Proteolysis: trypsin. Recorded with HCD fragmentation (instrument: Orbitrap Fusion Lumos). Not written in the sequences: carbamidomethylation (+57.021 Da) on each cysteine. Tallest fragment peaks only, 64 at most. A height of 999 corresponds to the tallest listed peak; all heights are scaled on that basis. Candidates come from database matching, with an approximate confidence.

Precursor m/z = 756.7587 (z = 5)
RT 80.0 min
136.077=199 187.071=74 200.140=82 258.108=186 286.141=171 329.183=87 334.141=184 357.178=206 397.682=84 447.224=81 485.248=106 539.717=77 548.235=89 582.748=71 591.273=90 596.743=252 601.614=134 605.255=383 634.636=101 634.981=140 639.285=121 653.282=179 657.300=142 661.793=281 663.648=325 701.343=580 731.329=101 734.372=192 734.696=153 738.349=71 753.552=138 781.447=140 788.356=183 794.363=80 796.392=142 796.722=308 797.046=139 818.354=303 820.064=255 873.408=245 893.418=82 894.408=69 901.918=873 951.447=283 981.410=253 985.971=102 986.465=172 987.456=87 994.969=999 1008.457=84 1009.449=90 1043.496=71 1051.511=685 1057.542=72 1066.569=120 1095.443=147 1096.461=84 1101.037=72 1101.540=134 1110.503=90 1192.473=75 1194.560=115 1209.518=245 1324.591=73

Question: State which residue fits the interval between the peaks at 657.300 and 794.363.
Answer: The difference is 137.063, which corresponds to histidine (H), residue mass 137.059.

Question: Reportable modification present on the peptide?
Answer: Yes: oxidation on M2.

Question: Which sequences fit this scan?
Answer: GM[Oxidation]VRDENYNNLADAVISVGGINHDVTSGAHGDYFR
Assignment confidence: 99%

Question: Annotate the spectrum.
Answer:
485.248 → y3
657.300 → y5
794.363 → y6
397.682 → y6++
1009.449 → y9
1110.503 → y10
1324.591 → y12
731.329 → y13++
788.356 → y14++
873.408 → y16++
901.918 → y17++
601.614 → y17+++
951.447 → y18++
634.636 → y18+++
994.969 → y19++
663.648 → y19+++
1051.511 → y20++
701.343 → y20+++
1101.037 → y21++
734.372 → y21+++
796.392 → y23+++
820.064 → y24+++
818.354 → b7
981.410 → b8
1095.443 → b9
548.235 → b9++
1209.518 → b10
605.255 → b10++
661.793 → b11++
639.285 → y5-H2O
893.418 → y17-NH3++
985.971 → y19-H2O++
986.465 → y19-NH3++
539.717 → b9-NH3++
1192.473 → b10-NH3
596.743 → b10-NH3++
653.282 → b11-NH3++
187.071 → int(AD)
258.108 → int(ADA)
286.141 → int(DAV)
357.178 → int(ADAV)
136.077 → immonium Y
796.722 → y23+++ 13C
1101.540 → y21++ 13C

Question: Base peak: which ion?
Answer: The ion observed at m/z 994.969 is y19++. It represents the last 19 residues (SVGGINHDVTSGAHGDYFR), charge 2+.